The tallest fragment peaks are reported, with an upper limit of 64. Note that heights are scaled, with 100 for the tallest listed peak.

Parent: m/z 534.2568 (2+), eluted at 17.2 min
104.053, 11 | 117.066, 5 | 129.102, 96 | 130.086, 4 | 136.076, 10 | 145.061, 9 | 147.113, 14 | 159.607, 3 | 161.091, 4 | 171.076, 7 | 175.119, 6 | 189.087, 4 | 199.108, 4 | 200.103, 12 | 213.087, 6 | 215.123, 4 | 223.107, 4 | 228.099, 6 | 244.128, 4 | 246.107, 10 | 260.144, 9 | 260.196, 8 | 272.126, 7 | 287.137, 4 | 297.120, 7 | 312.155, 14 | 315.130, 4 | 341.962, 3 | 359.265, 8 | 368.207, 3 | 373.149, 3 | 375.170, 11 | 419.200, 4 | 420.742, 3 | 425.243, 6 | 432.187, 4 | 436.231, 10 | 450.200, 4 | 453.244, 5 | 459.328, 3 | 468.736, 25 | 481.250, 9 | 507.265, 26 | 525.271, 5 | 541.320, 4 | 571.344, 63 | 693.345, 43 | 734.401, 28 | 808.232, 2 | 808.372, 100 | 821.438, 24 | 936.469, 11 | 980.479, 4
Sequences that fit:
1) MKDWAFNR - 0.99
Calculated monoisotopic mass: 1066.5018 Da; Error: -2.6 ppm; Share of listed intensity explained: 39%; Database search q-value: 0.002; Protein: Leucine--tRNA ligase (leuS, A0A4P9C6Z3); Precursor neutral mass: 1066.499 Da; Order not shown by the fragments: F6-N7
Interpreted peaks: 175.119 (y1), 436.231 (y3), 507.265 (y4), 693.345 (y5), 808.372 (y6), 936.469 (y7), 468.736 (y7 2+), 260.144 (b2), 375.170 (b3), 419.200 (y3-NH3), 272.126 (b4-H2O 2+), 373.149 (internal DWA), 104.053 (immonium M)

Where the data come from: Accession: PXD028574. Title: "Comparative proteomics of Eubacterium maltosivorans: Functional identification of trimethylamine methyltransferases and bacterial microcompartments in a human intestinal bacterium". Species sampled: Eubacterium maltosivorans. Recorded for this sample: material: cells; medium: basal medium with 2.5 g/L peptone and 2.5 g/L yeast extract; time: late exponential phase. For digestion, trypsin was used. These are HCD spectra acquired on Orbitrap Exploris 480.